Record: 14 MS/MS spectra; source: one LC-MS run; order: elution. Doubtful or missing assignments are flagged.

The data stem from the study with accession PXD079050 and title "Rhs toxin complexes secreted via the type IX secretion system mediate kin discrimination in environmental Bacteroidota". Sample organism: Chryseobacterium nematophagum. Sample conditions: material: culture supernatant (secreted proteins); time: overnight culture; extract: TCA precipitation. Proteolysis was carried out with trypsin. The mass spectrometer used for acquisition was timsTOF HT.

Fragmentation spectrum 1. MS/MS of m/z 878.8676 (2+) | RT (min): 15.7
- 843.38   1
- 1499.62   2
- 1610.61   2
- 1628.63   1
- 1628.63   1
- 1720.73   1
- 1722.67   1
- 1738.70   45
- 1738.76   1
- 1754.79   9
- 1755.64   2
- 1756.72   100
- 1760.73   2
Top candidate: QETDDTSHQEAAC[+57.0215]HK
Est. probability: 0.90
Competing matches: n/a
Calculated monoisotopic mass: 1755.7118 Da | Precursor mass error: +5.0 ppm | Explained intensity: 63% | Protein match: Alpha-1-antiproteinase (SERPINA1, P34955) | Residues: 33-47 | Taxon: Bos taurus | Termini: one end was not made by the enzyme
Peak annotations:
843.38 y7
1499.62 y13
1610.61 b14
1628.63 y14
1756.72 parent

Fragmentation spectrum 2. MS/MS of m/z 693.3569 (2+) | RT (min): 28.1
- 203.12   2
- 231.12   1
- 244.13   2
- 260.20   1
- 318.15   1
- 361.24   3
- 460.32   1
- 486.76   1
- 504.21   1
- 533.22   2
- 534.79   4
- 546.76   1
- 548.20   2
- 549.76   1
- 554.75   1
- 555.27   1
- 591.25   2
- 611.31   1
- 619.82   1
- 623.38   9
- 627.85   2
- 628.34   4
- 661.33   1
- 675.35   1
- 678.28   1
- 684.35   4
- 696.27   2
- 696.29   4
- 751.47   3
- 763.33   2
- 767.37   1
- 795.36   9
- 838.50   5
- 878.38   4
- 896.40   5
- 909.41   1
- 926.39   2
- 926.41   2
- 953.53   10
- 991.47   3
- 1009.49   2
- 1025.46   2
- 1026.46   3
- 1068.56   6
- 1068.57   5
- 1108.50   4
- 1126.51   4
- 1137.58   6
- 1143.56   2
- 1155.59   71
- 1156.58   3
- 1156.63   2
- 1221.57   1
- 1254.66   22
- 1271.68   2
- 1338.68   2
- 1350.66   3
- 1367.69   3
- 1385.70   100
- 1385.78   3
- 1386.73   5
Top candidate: MVSDDSKYVTIK
Est. probability: 0.99
Competing matches: n/a
Calculated monoisotopic mass: 1384.6908 Da | Precursor mass error: +6.1 ppm | Explained intensity: 75% | Protein match: Biotin carboxyl carrier protein of acetyl-CoA carboxylase (accB, A0A3M7L821) | Residues: 76-87 | Taxon: Chryseobacterium nematophagum | Termini: one end was not made by the enzyme
Peak annotations:
203.12 a2
231.12 b2
260.20 y2
318.15 b3
361.24 y3
460.32 y4
534.79 y9^2
548.20 b5
554.75 b10-H2O^2
623.38 y5
684.35 parent-H2O^2
751.47 y6
763.33 b7
838.50 y7
926.39 b8
953.53 y8
1025.46 b9
1026.46 b9 M+1
1068.56 y9
1108.50 b10-H2O
1126.51 b10
1137.58 y10-H2O
1155.59 y10
1221.57 b11-H2O
1254.66 y11
1385.70 parent

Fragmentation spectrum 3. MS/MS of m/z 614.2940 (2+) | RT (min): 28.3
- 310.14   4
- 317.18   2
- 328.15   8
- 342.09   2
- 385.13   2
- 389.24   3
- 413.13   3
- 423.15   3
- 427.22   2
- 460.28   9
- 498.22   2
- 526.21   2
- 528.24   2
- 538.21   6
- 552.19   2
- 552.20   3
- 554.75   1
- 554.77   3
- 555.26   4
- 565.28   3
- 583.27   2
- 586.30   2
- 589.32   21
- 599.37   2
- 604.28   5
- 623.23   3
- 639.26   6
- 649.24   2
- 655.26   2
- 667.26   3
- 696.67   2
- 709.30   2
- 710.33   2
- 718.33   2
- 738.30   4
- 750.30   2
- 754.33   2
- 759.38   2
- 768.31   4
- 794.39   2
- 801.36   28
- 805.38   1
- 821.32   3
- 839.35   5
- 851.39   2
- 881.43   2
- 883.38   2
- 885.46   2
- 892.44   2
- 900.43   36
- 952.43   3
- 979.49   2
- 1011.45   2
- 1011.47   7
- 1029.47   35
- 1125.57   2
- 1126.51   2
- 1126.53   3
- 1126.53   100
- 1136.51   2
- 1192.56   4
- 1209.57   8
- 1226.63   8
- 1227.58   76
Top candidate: TPEVD[-18.0106]DEALEK
Est. probability: 0.45
Competing matches: TPEVDD[-18.0106]EALEK (0.45)
The site of the modification is ambiguous.
Protein match: Beta-lactoglobulin (LGB, P02754) | Residues: 141-151 | Taxon: Bos taurus
Peak annotations for the first candidate:
310.14 b3-H2O
328.15 b3
342.09 D[-18.0106]DE internal
389.24 y3
413.13 D[-18.0106]DEA internal
427.22 b4
460.28 y4
538.21 PEVD[-18.0106]D internal
554.77 y10-H2O^2
555.26 y10-H2O^2 M+1
589.32 y5
639.26 b6
750.30 b7-H2O
768.31 b7
801.36 y7
821.32 b8-H2O
839.35 b8
900.43 y8
952.43 b9
1011.47 y9-H2O
1029.47 y9
1126.53 y10
1227.58 parent

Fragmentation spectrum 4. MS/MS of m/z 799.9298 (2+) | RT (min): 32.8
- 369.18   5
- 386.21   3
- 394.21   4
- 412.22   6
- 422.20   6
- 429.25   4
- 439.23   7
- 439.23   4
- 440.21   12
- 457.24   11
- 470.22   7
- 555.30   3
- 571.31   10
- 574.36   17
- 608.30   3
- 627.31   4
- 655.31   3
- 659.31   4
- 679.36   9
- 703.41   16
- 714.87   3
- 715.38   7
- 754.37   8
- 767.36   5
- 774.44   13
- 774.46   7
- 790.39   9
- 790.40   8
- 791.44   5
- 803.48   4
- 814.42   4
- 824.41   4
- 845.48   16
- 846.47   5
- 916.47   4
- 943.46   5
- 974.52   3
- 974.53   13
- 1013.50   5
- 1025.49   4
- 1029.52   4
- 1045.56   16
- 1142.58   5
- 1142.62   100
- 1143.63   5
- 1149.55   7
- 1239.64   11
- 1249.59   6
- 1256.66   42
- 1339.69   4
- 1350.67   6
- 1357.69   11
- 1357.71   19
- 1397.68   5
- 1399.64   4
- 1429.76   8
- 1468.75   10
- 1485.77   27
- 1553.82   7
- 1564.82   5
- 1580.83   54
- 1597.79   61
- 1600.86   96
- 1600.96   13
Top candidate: IGATNPAEAAEGTIRK
Est. probability: 0.99
Competing matches: n/a
Calculated monoisotopic mass: 1597.8424 Da | Precursor mass error: +1.7 ppm | Explained intensity: 46% | Protein match: Nucleoside diphosphate kinase (ndk, A0A3M7TFE8) | Residues: 89-104 | Taxon: Chryseobacterium nematophagum | Termini: one end was not made by the enzyme
Peak annotations:
369.18 PAEA internal
429.25 a5
439.23 b5-H2O
440.21 b5-NH3
457.24 b5
574.36 y5
608.30 b7-NH3
679.36 y13^2
703.41 y6
714.87 y14^2
754.37 b8
774.44 y7
845.48 y8
974.53 y9
1025.49 b11
1045.56 y10
1142.62 y11
1239.64 y12-NH3
1256.66 y12
1339.69 y13-H2O
1357.71 y13
1468.75 y15-NH3
1485.77 y15

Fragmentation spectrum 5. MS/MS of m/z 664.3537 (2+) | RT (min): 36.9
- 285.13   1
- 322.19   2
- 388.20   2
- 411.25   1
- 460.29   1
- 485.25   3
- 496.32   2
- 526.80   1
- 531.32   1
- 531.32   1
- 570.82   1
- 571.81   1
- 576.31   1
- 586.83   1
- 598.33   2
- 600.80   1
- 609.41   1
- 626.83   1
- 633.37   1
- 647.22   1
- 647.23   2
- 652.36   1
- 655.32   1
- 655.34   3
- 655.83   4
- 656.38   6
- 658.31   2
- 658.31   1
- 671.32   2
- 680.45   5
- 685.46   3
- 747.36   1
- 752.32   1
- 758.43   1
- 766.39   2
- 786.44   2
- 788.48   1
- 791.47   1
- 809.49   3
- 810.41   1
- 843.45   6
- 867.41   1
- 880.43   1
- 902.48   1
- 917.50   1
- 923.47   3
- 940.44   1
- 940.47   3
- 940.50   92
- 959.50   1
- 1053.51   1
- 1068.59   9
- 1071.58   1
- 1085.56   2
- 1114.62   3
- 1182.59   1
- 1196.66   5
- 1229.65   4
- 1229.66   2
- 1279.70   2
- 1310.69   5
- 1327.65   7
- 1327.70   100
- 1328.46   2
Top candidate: MGAKPGEVFVHR
Est. probability: 0.99
Competing matches: n/a
Calculated monoisotopic mass: 1326.6867 Da | Precursor mass error: +4.6 ppm | Explained intensity: 70% | Protein match: Carbonic anhydrase (D1631_01990, A0A3M7LFR2) | Residues: 54-65 | Taxon: Chryseobacterium nematophagum | Termini: one end was not made by the enzyme
Peak annotations:
388.20 b4
411.25 y3
485.25 b5
655.34 parent-H2O^2
655.83 parent-NH3^2
671.32 b7
786.44 y6
843.45 y7
923.47 y8-NH3
940.50 y8
1068.59 y9
1196.66 y11
1327.70 parent

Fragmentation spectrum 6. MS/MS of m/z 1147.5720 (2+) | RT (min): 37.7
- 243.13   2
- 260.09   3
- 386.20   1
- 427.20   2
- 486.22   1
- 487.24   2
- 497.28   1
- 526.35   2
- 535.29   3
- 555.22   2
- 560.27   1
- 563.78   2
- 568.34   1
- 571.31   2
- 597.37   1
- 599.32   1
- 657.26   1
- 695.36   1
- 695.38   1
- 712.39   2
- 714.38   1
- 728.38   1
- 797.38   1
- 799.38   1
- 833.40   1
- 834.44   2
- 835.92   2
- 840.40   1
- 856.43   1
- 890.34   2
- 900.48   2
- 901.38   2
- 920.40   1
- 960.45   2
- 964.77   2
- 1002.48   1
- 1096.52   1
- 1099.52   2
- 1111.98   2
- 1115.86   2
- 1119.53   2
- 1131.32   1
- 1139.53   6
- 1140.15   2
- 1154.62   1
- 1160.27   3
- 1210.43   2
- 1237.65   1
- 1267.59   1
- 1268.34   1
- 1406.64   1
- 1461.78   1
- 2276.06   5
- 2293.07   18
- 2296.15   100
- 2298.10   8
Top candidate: INEELIGAQ[+0.9840]GKPQEIDGYYR
Est. probability: 0.35
Competing matches: INEELIGAQGKPQ[+0.9840]EIDGYYR (0.05)
The site of the modification is ambiguous.
Peak annotations for the first candidate:
486.22 b4
695.36 b6-NH3
712.39 b6
1154.62 b11

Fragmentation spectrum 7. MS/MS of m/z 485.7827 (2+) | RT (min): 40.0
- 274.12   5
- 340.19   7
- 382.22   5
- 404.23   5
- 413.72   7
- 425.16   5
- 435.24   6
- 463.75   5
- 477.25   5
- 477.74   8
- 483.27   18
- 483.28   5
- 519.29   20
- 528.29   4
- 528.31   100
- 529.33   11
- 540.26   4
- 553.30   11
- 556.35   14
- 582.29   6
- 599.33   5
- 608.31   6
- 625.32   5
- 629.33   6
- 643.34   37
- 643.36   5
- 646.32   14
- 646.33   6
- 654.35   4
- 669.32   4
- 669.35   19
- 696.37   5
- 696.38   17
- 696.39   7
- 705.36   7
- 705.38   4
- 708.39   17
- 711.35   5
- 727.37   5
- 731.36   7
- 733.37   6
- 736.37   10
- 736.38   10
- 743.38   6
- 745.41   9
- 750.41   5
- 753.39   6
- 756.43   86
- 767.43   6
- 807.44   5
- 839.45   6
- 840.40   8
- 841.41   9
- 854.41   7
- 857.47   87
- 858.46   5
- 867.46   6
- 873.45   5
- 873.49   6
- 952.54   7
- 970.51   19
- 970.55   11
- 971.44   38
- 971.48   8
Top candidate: ITLDPNIGK
Est. probability: 0.99
Competing matches: n/a
Calculated monoisotopic mass: 969.5495 Da | Precursor mass error: +1.4 ppm | Explained intensity: 40% | Termini: one end was not made by the enzyme
Peak annotations:
528.31 y5
643.34 y6
654.35 b6
756.43 y7
767.43 b7
857.47 y8

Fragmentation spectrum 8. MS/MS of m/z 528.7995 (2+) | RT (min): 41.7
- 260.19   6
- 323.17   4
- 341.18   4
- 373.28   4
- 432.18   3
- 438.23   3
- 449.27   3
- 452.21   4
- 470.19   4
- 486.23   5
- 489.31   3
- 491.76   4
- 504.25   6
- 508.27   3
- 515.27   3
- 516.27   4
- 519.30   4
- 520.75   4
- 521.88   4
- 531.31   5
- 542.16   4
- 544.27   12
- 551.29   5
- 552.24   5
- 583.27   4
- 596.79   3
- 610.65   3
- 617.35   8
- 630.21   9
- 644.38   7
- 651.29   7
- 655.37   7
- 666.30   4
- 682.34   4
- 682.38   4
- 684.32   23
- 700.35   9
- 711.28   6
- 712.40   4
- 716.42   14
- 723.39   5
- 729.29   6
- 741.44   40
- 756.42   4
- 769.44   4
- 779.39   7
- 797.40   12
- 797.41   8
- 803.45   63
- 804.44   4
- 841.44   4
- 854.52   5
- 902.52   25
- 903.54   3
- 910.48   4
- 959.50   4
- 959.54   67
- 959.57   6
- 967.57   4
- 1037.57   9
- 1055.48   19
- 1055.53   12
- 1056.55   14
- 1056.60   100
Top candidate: PGVSVEDIIK
Est. probability: 0.99
Competing matches: n/a
Calculated monoisotopic mass: 1055.5863 Da | Precursor mass error: -1.7 ppm | Explained intensity: 53% | Termini: one end was not made by the enzyme
Peak annotations:
260.19 y2
323.17 b4-H2O
341.18 b4
373.28 y3
551.29 b6-H2O
617.35 y5
666.30 b7-H2O
684.32 b7
716.42 y6
779.39 b8-H2O
797.41 b8
803.45 y7
902.52 y8
910.48 b9
959.54 y9
1056.60 parent

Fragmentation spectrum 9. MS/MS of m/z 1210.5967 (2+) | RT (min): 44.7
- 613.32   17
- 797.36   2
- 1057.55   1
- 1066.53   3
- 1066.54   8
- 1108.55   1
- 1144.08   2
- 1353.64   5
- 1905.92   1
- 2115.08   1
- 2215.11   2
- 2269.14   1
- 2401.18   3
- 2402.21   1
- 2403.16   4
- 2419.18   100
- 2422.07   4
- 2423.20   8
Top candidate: FGFNFVHM[+15.9949]PLFC[+57.0215]QQLGVFSK via the M+1 peak
Est. probability: 0.60
Competing matches: n/a
Peak annotations:
1066.53 y9
1353.64 b11
2215.11 y18
2419.18 parent

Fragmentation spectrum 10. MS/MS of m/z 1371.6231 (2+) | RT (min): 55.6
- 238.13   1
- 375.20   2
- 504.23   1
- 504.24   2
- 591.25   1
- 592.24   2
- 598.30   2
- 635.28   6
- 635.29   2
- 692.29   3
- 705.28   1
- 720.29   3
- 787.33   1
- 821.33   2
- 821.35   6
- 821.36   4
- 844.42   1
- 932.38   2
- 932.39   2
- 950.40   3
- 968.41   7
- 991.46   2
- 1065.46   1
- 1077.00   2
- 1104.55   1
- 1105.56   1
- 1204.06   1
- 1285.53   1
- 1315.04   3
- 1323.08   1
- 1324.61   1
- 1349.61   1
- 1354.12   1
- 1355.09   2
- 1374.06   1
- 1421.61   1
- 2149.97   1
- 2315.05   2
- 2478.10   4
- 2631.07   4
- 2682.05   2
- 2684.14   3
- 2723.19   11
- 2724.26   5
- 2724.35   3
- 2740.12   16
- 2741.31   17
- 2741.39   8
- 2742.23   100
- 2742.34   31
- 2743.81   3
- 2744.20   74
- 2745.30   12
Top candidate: TYYYETFPSNNEQ[+0.9840]LGLWMEAER
Est. probability: 0.25
Competing matches: TYYYETFPSNNEQLGLWMEAER via the M+1 peak (0.20); TYYYETFPSNN[+0.9840]EQLGLWMEAER (0.20); TYYYETFPSN[+0.9840]NEQLGLWMEAER (0.20)
Peak annotations for the first candidate:
375.20 y3
504.24 y4
591.25 b4
635.28 y5
720.29 b5
821.33 b6
821.36 y6
950.40 b7-H2O
968.41 b7
991.46 y8
1065.46 b8
1104.55 y9
2315.05 y19
2478.10 y20

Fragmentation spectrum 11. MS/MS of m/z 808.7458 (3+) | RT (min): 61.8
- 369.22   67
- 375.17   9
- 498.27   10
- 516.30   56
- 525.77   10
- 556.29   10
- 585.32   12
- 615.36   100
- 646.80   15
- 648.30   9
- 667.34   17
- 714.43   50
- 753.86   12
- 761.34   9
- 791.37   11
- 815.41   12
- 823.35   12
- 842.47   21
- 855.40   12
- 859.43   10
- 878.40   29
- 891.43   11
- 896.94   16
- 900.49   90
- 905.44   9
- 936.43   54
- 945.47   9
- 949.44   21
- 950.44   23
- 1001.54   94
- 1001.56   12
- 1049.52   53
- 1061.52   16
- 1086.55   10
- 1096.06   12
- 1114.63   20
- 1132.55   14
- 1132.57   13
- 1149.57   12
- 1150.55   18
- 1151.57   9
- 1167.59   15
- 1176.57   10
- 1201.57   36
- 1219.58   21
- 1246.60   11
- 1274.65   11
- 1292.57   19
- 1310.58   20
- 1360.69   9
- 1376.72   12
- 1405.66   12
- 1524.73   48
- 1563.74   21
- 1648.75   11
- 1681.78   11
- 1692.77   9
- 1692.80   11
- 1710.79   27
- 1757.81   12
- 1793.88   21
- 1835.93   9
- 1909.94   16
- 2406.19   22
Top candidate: LGDDAITDFLAINLASTDYAGHK via the M+3 peak
Est. probability: 0.90
Competing matches: n/a
Calculated monoisotopic mass: 2420.1860 Da | Explained intensity: 9% | Protein match: Alkaline phosphatase family protein (D1632_07150, A0A3M7LBP6) | Residues: 290-312 | Taxon: Chryseobacterium nematophagum
Peak annotations:
791.37 y7
859.43 y16-H2O^2
878.40 y8
949.44 y9
1061.52 b10
1132.55 b11
1176.57 y11
1360.69 y13

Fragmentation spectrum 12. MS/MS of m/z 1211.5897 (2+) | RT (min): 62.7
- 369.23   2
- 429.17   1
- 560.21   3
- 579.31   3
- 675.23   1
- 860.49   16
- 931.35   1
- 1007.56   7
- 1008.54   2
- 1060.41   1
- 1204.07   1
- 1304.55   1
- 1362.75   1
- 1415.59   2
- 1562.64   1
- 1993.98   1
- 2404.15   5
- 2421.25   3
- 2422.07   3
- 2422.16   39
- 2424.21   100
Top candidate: ADNQMN[+0.9840]GAQEEIIFPIAFDGIK
Est. probability: 0.85
Competing matches: n/a
Calculated monoisotopic mass: 2421.1522 Da | Precursor mass error: +5.2 ppm | Explained intensity: 40%
Peak annotations:
429.17 b4
560.21 b5
579.31 y5
675.23 b6
860.49 y8
931.35 b9
1007.56 y9
1060.41 b10
1362.75 y12
1415.59 b13
1993.98 y18
2422.16 parent

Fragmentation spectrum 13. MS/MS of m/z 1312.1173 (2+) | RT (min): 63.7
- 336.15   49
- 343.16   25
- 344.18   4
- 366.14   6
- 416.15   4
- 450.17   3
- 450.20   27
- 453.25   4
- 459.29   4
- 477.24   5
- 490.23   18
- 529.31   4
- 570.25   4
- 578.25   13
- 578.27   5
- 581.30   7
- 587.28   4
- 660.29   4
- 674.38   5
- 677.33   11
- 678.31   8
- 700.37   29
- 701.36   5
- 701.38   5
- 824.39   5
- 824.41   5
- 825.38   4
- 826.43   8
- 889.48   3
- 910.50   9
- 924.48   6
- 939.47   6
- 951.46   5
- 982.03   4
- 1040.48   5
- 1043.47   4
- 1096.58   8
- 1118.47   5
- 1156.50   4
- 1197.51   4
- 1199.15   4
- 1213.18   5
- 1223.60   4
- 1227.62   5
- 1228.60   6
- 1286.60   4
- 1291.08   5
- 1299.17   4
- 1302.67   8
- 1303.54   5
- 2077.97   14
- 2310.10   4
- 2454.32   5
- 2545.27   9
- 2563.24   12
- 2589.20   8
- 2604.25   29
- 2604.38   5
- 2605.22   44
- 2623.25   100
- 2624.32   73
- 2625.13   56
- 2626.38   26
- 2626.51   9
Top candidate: NEVFPIPLDAMNQSN[+0.9840]GAFVQNPGY
Est. probability: 0.55
Competing matches: NEVFPIPLDAMNQSNGAFVQNPGY via the M+1 peak (0.20); NEVFPIPLDAMNQ[+0.9840]SNGAFVQNPGY (0.15); NEVFPIPLDAMN[+0.9840]QSNGAFVQNPGY (0.10)
Protein match: RagB/SusD family nutrient uptake outer membrane protein (D1632_13010, A0A3M7L919) | Residues: 448-471 | Taxon: Chryseobacterium nematophagum
Peak annotations for the first candidate:
336.15 y3
343.16 b3
450.20 y4
490.23 b4
570.25 b5-NH3
578.25 y5
587.28 b5
660.29 y6-NH3
677.33 y6
700.37 b6
824.39 y7
910.50 b8
1096.58 b10
1227.62 b11

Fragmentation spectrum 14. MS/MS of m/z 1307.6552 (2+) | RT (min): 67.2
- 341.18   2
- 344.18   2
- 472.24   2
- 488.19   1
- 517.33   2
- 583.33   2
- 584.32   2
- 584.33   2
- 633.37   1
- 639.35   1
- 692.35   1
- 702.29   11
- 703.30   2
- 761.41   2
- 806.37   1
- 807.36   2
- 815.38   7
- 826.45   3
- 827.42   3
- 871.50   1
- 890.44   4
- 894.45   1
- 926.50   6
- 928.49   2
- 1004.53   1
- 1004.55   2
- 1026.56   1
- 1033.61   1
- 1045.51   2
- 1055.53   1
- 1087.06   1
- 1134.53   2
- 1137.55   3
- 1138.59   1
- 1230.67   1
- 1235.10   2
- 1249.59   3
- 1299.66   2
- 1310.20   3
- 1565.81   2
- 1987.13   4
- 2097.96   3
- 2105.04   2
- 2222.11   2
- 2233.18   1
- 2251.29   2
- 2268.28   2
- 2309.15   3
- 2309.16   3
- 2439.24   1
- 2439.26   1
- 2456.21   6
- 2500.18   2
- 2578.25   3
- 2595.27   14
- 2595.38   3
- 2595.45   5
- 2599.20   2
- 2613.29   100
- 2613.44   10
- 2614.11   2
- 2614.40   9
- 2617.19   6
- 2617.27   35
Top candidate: SAFSLQ[+0.9840]GDELSTFNLLEEDGTIVK
Est. probability: 0.70
Competing matches: n/a
Peak annotations:
517.33 y5
761.41 y7
807.36 b8
890.44 y8
1230.67 y11
1565.81 y14
2097.96 b19
2222.11 y20
2309.15 y21
2456.21 y22